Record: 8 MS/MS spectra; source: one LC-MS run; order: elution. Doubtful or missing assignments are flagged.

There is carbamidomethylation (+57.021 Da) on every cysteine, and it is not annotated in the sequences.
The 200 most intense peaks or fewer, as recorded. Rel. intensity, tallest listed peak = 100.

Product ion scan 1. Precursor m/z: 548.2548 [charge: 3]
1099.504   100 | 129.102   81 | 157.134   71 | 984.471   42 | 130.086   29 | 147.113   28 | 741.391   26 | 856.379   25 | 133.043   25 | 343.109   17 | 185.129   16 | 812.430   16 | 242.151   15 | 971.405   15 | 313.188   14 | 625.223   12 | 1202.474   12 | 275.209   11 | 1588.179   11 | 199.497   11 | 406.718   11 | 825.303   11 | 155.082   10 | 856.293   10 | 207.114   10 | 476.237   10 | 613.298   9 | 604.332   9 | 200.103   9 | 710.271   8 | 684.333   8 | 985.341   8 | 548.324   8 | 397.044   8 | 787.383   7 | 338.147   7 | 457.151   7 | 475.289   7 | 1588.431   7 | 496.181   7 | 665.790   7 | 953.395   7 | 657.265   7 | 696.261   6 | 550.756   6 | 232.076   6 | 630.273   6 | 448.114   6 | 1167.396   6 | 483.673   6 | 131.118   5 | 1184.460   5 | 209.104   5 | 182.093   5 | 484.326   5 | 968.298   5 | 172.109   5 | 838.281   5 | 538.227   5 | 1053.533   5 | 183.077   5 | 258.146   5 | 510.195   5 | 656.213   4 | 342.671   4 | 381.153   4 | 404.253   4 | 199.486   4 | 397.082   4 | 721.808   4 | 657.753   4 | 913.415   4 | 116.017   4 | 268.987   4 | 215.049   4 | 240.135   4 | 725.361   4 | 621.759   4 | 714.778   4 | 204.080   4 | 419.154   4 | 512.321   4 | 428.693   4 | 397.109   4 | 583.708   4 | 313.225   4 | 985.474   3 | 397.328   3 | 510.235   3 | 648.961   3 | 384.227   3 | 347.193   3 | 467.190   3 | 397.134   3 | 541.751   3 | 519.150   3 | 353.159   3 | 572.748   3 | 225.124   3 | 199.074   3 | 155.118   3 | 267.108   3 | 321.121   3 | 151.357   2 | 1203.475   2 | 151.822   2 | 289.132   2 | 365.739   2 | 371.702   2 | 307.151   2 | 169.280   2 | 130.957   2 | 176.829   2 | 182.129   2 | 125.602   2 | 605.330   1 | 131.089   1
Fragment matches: nothing assigned
Suggested sequence: no reliable match

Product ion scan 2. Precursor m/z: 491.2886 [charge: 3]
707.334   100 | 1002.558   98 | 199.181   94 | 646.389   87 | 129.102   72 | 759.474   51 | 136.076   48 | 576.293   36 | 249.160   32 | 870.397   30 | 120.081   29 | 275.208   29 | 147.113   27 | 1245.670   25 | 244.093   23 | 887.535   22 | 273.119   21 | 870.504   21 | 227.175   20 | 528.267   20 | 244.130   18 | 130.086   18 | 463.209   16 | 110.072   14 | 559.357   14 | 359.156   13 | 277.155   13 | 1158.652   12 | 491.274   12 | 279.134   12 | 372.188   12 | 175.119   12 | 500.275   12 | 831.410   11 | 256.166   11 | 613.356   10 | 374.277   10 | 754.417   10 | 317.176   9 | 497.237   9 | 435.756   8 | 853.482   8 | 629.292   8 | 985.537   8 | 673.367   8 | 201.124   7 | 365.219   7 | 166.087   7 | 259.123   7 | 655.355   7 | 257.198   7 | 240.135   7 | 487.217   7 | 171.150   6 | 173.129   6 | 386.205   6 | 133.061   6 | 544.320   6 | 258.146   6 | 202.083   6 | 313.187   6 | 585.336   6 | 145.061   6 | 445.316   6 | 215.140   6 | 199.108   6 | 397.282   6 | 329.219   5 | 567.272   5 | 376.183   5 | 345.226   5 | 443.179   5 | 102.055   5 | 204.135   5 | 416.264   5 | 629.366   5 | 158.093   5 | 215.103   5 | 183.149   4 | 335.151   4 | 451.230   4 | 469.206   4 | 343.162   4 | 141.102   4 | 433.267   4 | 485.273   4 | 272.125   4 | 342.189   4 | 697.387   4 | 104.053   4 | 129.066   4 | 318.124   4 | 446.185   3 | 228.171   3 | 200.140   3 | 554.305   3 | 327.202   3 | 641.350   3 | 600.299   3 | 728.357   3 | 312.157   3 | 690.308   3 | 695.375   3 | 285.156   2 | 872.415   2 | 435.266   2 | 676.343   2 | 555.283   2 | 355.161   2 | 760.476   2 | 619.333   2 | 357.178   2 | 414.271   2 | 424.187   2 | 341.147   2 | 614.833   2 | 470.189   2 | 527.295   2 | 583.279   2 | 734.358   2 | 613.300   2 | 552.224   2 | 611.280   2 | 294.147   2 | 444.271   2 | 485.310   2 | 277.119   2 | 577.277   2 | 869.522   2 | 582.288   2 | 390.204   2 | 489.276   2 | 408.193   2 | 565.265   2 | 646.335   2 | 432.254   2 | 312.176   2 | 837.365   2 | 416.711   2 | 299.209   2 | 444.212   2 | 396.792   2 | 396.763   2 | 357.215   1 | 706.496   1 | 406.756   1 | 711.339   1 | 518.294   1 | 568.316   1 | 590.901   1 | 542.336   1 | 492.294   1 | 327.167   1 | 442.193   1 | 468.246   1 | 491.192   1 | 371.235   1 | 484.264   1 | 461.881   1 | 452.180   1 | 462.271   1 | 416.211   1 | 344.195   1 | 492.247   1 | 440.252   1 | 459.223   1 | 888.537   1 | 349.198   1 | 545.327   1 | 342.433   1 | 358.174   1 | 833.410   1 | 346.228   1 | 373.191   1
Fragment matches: nothing assigned
Suggested sequence: unidentified

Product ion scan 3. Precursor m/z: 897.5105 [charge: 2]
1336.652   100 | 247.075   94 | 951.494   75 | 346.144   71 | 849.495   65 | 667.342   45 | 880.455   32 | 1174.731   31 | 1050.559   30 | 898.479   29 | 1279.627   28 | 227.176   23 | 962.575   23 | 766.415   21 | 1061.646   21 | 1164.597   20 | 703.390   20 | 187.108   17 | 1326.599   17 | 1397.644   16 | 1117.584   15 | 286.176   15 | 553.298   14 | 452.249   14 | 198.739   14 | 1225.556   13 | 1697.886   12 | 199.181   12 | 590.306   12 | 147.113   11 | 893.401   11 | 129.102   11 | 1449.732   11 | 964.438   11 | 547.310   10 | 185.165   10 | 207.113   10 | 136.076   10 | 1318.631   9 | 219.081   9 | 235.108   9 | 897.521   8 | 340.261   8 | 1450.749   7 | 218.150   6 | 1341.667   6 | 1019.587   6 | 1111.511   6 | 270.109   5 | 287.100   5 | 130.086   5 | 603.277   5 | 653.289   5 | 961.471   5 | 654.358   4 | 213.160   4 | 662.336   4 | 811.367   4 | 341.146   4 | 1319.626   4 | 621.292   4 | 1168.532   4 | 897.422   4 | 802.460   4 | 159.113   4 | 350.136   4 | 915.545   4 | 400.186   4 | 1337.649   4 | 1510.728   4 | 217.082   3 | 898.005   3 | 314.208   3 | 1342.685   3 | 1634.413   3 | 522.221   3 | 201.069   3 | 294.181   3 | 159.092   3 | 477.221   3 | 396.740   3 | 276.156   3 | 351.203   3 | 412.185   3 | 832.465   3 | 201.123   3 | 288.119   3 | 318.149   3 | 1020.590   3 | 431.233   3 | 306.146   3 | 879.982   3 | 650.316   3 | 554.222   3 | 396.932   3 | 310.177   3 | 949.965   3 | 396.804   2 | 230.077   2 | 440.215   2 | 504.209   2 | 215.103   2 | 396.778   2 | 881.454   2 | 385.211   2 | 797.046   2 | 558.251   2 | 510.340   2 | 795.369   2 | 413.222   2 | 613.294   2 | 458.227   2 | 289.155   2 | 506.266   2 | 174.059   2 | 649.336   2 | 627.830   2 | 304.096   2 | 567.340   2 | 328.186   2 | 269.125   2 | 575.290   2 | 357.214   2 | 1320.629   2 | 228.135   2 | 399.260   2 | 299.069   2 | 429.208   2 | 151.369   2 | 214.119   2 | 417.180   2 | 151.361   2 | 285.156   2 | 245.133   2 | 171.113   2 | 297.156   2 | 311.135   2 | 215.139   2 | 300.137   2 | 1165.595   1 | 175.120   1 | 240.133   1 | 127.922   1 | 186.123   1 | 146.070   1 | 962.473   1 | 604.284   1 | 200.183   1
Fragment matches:
y1-18: 129.102
y1-17: 130.086
y1: 147.113
a2: 199.181
a2 isotope: 200.183
y2-17: 201.123
y2: 218.150
b2: 227.176
y3-17: 314.208
b3: 340.261
y5: 547.310
y6: 662.336
b10: 1019.587
b10 isotope: 1020.590
y11: 1117.584
y13: 1341.667
Suggested sequence: IILLSHGGVEIN(+0.98)SEIAK
Confidence: 75%

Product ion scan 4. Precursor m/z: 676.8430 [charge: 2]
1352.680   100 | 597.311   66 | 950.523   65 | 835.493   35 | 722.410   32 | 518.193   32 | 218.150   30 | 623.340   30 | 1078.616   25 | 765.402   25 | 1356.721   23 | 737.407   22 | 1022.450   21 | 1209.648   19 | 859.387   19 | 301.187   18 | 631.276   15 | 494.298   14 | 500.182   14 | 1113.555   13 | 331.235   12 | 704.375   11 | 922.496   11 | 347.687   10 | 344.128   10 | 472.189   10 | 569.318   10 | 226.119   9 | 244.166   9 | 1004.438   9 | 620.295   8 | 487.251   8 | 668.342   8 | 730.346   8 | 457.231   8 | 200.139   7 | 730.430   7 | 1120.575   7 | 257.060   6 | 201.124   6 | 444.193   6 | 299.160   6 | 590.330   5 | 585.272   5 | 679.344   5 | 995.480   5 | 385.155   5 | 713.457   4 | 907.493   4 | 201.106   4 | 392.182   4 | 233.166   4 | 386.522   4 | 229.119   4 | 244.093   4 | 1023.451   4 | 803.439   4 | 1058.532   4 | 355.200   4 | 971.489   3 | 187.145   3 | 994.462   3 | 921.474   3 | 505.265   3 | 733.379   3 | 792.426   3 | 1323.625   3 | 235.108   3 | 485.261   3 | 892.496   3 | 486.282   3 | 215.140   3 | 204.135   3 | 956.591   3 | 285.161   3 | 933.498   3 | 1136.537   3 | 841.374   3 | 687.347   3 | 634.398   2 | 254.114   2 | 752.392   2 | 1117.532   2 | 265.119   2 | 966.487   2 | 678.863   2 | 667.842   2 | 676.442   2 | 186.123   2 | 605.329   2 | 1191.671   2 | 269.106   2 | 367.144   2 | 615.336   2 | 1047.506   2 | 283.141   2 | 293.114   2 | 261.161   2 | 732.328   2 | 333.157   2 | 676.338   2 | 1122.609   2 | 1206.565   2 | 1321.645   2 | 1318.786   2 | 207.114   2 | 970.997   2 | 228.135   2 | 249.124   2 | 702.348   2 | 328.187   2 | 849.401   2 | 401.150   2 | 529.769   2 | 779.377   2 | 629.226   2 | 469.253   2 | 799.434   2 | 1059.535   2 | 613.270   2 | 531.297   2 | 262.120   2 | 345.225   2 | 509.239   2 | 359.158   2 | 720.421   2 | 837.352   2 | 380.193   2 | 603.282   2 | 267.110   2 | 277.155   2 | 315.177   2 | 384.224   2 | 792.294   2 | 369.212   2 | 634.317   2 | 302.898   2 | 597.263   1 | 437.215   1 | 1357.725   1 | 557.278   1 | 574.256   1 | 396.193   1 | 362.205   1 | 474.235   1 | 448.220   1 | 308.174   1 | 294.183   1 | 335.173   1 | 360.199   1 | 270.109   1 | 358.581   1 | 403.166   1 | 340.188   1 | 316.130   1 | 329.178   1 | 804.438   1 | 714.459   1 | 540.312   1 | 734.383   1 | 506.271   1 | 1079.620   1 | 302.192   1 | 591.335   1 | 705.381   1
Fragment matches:
y2-18: 200.139
y2-17: 201.124
y2: 218.150
internal DL: 229.119
b2-18: 257.060
internal EY-28: 265.119
internal YI: 277.155
internal EY: 293.114
internal DLV: 328.187
y3: 331.235
internal DKD: 359.158
b3-18: 385.155
internal VEY: 392.182
b3: 403.166
internal DLVE: 457.231
y4: 494.298
b4-18: 500.182
internal LVEY: 505.265
internal LVEY isotope: 506.271
b4: 518.193
y9-17^2: 531.297
a5: 603.282
y5-18: 605.329
b5-18: 613.270
y5: 623.340
b5: 631.276
parent-18^2: 667.842
a6: 702.348
y6: 722.410
b6: 730.346
y7: 835.493
b7-18: 841.374
b7: 859.387
y8-17: 933.498
y8: 950.523
a8: 994.462
b8-18: 1004.438
b8: 1022.450
b8 isotope: 1023.451
y9: 1078.616
y9 isotope: 1079.620
b9-18: 1117.532
b10: 1206.565
parent: 1352.680
Suggested sequence: (+27.99)-MDKDLVEYIAK
Confidence: 85%

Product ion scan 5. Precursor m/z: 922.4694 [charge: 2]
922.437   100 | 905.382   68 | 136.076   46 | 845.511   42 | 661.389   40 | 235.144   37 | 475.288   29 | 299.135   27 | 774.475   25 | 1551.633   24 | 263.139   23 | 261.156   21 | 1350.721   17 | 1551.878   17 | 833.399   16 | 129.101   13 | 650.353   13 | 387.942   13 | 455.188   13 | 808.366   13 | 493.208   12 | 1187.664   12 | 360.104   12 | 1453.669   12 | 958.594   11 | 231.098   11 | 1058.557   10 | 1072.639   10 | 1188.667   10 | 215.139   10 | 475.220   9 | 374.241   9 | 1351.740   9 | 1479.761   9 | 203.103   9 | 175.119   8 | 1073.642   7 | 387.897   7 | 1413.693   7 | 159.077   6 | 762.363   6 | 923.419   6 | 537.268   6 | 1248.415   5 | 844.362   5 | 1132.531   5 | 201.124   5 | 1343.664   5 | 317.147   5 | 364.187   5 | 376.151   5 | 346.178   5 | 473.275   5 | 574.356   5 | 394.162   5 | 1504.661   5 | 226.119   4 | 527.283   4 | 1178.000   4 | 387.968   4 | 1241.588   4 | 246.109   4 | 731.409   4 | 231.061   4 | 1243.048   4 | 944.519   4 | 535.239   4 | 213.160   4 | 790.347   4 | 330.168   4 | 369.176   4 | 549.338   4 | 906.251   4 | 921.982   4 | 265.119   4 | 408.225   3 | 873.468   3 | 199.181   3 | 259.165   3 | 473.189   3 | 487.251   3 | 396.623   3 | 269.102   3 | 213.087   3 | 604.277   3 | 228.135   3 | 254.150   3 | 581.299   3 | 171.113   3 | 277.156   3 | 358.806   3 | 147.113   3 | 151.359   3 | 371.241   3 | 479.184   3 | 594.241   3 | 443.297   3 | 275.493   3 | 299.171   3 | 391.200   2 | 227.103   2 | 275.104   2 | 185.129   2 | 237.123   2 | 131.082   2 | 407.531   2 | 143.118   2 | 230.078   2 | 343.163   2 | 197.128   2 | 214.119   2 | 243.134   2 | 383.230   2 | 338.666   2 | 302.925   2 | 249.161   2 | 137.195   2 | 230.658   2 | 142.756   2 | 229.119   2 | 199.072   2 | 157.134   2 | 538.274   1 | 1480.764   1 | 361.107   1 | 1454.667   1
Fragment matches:
y1-18: 129.101
a2: 131.082
Imm-Y: 136.076
y1: 147.113
b2: 159.077
b3: 246.109
y2: 261.156
b4-18: 299.135
b4: 317.147
y3-17: 391.200
y3: 408.225
y4: 537.268
y4 isotope: 538.274
y10-18^2: 581.299
y5: 650.353
y6-18: 731.409
y12: 1413.693
Suggested sequence: SASAIAYDDTVVLEFNK with an M+1 precursor
Confidence: 80%

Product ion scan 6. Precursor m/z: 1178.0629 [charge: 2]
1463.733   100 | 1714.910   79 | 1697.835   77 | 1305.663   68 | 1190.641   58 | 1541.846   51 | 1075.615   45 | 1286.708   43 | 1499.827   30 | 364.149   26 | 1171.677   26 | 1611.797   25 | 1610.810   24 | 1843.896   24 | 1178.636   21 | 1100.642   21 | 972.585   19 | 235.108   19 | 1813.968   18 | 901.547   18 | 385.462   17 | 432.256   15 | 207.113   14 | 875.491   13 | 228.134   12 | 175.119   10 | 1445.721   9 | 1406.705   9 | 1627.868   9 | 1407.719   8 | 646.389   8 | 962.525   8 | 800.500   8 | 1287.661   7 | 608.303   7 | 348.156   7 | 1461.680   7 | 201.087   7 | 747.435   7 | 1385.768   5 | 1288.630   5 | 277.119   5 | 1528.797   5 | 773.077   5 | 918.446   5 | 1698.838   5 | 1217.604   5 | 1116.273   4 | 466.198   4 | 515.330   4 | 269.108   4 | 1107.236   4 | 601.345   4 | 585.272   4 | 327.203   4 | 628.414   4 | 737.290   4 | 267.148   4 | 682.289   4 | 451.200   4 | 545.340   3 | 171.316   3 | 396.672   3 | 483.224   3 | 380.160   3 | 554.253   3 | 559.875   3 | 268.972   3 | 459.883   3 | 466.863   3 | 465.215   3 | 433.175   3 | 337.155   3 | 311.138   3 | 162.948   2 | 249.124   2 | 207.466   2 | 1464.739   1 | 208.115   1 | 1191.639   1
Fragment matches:
y1: 175.119
internal AE: 201.087
a2: 207.113
a2 isotope: 208.115
b2: 235.108
internal EF-28: 249.124
internal EF: 277.119
internal AEF: 348.156
b3: 364.149
y4: 432.256
y5: 545.340
y6: 646.389
y7: 747.435
y8: 875.491
y9: 962.525
y10: 1075.615
y11: 1190.641
y11 isotope: 1191.639
y12-18: 1287.661
y12-17: 1288.630
y12: 1305.663
y13: 1406.705
y13 isotope: 1407.719
y14-18: 1445.721
y14: 1463.733
y14 isotope: 1464.739
y15: 1610.810
y16: 1697.835
y16 isotope: 1698.838
Suggested sequence: YAEFFSFGTN(+0.98)DLSQTTLGLSR
Confidence: 99%

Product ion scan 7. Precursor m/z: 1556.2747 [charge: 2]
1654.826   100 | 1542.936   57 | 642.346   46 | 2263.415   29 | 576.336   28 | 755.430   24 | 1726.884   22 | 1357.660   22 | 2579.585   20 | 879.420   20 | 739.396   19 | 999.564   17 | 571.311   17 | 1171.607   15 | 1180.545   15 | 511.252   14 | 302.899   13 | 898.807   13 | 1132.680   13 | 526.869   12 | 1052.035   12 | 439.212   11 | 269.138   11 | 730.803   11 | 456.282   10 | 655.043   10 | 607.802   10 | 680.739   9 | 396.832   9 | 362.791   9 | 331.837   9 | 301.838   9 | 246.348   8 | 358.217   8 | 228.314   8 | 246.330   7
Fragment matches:
b6: 571.311
y5: 576.336
b7: 642.346
y6: 739.396
b8: 755.430
y8: 999.564
y10: 1171.607
y12: 1357.660
y15: 1654.826
Suggested sequence: ADLSALALVADEESAPLSGEGDFLYTLTNK with an M+1 precursor
Confidence: 90%

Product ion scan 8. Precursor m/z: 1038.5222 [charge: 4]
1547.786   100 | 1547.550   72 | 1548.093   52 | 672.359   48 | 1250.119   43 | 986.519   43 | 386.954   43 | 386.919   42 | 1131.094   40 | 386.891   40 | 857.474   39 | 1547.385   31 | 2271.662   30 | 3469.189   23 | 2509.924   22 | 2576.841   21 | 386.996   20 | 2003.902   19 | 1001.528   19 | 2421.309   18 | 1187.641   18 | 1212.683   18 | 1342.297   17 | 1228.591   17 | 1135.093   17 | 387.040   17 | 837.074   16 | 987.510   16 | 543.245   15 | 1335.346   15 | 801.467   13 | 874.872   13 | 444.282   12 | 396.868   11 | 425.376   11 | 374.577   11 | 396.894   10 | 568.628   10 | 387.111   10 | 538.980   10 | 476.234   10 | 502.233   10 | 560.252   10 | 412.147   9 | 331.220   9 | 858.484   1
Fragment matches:
b4-18: 412.147
y4: 476.234
b5: 543.245
y6: 672.359
y8: 857.474
y8 isotope: 858.484
y9: 986.519
y18^2: 1001.528
y21^2: 1131.094
y22^2: 1187.641
y11: 1212.683
Suggested sequence: EENGIIQEASFLGTGCAISTASTN(+0.98)MLIELIEGKPVEEAK
Confidence: 60%

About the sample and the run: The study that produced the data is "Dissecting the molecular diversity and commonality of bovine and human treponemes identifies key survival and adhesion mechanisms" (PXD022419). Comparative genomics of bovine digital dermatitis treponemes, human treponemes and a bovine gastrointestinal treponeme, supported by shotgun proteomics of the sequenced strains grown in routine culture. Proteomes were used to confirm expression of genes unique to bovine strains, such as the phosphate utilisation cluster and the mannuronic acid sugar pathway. The sample: organism: Treponema phagedenis; material: cell pellet. Digestion protease: trypsin. The measurements were made on Q Exactive.